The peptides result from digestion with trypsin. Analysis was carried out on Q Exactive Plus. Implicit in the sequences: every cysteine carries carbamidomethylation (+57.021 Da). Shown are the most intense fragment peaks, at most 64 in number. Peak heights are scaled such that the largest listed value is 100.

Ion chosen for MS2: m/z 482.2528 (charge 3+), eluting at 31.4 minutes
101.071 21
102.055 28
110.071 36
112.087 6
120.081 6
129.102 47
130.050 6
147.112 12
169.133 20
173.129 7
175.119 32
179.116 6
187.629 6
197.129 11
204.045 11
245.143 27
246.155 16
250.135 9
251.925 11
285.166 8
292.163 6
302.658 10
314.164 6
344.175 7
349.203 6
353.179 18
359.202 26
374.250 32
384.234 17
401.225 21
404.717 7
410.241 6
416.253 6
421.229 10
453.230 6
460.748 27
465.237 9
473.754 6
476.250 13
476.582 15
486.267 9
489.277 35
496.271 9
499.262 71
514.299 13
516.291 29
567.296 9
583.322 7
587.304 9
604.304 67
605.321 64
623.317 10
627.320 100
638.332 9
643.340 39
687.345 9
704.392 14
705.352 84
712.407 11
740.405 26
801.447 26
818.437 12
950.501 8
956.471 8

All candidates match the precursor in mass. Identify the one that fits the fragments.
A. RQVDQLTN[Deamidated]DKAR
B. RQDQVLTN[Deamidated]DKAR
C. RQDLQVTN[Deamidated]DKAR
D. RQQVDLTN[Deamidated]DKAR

Best fit: A

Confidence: 0.99
Ions assigned: 627.320 b5+ | 705.352 y6+ | 499.262 b4+ | 604.304 y5+ | 489.277 y4+ | 374.250 y3+ | 175.119 y1+ | 245.143 y4++ | 740.405 b6+ | 101.071 imm(Q) | 353.179 y6++ | 384.234 b3+ | 246.155 y2+ | 476.582 precursor-NH3+++ | 476.250 precursor-H2O+++ | 818.437 y7+ | 712.407 a6+ | 421.229 b7++ | 302.658 y5++ | 465.237 y8-NH3++ | 687.345 y6-H2O+ | 250.135 b4++ | 285.166 b2+ | 956.471 b8+ | 344.175 y6-H2O++ | 112.087 imm(R-NH3) | 179.116 y3-NH3++ | 473.754 y8++ | 187.629 y3++ | 314.164 b5++